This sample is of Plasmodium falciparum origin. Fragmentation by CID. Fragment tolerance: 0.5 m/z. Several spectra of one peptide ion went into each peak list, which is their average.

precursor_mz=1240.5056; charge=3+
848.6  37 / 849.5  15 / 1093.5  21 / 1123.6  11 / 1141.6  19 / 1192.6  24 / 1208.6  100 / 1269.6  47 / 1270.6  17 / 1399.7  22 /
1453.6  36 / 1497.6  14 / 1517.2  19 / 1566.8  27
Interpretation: IIDC[+57.0215]YNKEGMEVLS[+79.9663]SDEEEEEEYEEDNTLK
Conf.: less likely
Other possibilities: IIDC[+57.0215]YNKEGMEVLSS[+79.9663]DEEEEEEYEEDNTLK - less likely; IIDC[+57.0215]Y[+79.9663]NKEGMEVLSSDEEEEEEYEEDNTLK - less likely
Too few site-determining ions to place the modification firmly.
Peak labels for the first candidate:
- y7+, 848.6
- y7+ 13C, 849.5
- b9+, 1093.5
- y9-NH3+, 1123.6
- y10+, 1269.6
- y10+ 13C, 1270.6